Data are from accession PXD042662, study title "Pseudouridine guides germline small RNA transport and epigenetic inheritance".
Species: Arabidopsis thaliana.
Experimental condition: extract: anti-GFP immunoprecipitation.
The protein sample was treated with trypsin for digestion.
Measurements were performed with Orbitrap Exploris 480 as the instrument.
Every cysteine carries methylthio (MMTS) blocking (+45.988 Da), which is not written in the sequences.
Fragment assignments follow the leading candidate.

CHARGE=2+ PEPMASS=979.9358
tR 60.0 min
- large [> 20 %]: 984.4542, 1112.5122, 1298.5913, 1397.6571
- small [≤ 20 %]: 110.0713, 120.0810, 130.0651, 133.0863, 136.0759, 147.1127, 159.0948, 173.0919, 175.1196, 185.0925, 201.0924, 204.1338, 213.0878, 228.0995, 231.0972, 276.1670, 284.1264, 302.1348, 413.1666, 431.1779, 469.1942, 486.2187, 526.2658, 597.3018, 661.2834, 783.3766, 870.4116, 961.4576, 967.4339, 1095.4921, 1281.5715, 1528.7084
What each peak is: y1 (175.12), y2 (276.17), y4 (526.27), y5 (597.30), y6 (783.38), y7 (870.41), y8 (984.45), y9 (1112.51), y10 (1298.59), y11 (1397.66), y12 (1528.71), b3 (302.13), b4 (431.18), b6 (661.28), y8-NH3 (967.43), y9-NH3 (1095.49), y10-NH3 (1281.57), b3-H2O (284.13), b4-H2O (413.17), a2 (173.09), ET-H2O internal (213.09), ET internal (231.10), immonium Y (136.08)
Likeliest peptide: AETEMVWQNSWAYSTR
Estimated confidence: confident
Other candidates: -
Modified residues: none
Theoretical neutral mass: 1957.8629 Da
Precursor mass error: -3.0 ppm
Matched intensity: 85%
Bonds covered: 12 of 15
Measured neutral mass: 1957.857 Da
Order not fixed by the main ion series: A1-T3, Y13-S14